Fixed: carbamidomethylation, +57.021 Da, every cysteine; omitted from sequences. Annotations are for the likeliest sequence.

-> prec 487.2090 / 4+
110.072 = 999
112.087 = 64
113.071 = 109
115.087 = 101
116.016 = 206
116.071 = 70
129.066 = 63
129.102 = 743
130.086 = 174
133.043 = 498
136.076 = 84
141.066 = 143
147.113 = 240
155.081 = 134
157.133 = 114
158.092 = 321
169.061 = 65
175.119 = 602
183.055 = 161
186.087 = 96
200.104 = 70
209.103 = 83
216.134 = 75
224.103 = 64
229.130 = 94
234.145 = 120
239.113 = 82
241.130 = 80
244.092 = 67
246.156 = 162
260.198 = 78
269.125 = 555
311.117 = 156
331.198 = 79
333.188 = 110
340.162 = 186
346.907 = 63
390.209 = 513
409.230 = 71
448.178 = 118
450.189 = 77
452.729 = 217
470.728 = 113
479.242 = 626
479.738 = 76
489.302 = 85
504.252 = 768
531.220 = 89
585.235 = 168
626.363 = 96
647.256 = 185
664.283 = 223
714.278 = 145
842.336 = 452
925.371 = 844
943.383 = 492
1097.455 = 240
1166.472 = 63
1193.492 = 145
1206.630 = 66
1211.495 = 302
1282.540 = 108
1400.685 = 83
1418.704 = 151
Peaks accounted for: 175.119 [y1], 246.156 [y2], 333.188 [y3], 390.209 [y4], 504.252 [y5], 664.283 [y6], 311.117 [b2], 448.178 [b3], 585.235 [b4], 714.278 [b5], 842.336 [b6], 943.383 [b7], 1097.455 [b9], 1211.495 [b10], 1282.540 [b11], 158.092 [y1-NH3], 229.130 [y2-NH3], 647.256 [y6-NH3], 925.371 [b7-H2O], 1193.492 [b10-H2O], 155.081 [internal-PG], 186.087 [internal-NA], 269.125 [internal-PGN], 340.162 [internal-PGNA], 110.072 [H immonium], 112.087 [R-NH3 immonium], 133.043 [C(cam) immonium]
ID: (+42.01)-MHHHEQTPGNACNGSAR (prob. 99%)
Elemental formula: C76H116N30O27S2
Calculated mass: 1944.8068 Da
Precursor error: +0.1 ppm
Explained intensity: 64%
Bonds covered: 14 of 16
From protein: b(0,+)-type amino acid transporter 1 (LOC118262616, A0A9R0CUW2)
Protein positions: 1-17
Residues the ladder does not order: M1-H2, P8-G9

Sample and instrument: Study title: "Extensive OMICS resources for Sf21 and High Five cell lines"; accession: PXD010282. The study covers Spodoptera frugiperda and Trichoplusia ni. The sample: strain: Sf21; material: cells; extract: tryptic peptides, high pH reversed-phase prefractionated; method: MaxQuant Andromeda peak list, HCD FTMS. Digest: trypsin. Note that fragments of known charge are reported as if singly charged.